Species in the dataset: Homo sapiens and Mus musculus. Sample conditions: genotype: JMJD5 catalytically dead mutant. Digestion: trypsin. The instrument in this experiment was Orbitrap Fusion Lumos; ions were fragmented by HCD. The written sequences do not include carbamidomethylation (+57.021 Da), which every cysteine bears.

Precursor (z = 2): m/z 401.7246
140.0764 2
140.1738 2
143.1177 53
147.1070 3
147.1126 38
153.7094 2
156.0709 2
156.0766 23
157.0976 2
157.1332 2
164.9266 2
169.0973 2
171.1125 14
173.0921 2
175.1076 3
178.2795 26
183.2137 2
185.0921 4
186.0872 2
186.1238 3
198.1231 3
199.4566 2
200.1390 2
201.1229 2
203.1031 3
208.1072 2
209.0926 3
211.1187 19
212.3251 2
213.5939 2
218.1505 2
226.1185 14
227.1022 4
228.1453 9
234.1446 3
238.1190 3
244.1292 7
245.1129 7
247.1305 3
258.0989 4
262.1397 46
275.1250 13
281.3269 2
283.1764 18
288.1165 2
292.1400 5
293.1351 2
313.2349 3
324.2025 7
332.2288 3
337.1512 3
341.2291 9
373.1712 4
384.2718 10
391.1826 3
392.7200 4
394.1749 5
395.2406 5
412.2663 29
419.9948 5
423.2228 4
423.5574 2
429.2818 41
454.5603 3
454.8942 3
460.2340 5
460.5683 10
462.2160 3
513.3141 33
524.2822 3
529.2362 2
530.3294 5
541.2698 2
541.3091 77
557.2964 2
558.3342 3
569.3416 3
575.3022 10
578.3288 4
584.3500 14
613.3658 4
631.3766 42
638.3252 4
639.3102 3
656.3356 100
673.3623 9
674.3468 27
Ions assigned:
mz,ion
147.1126,y_1+
262.1397,y_2+
391.1826,y_3+
462.2160,y_4+
575.3022,y_5+
228.1453,b_2+
341.2291,b_3+
412.2663,b_4+
541.3091,b_5+
656.3356,b_6+
244.1292,y_2-H2O+
245.1129,y_2-NH3+
373.1712,y_3-H2O+
557.2964,y_5-H2O+
211.1187,b_2-NH3+
324.2025,b_3-NH3+
395.2406,b_4-NH3+
198.1231,b_4-NH3++
524.2822,b_5-NH3+
638.3252,b_6-H2O+
639.3102,b_6-NH3+
313.2349,a_3+
384.2718,a_4+
513.3141,a_5+
392.7200,precursor-H2O++
Call: ARLAEDK
Estimated confidence: 0.99
PTMs: none
Calculated mass: 801.4345 Da
Mass error: +0.2 ppm
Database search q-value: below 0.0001
Neutral mass: 801.435 Da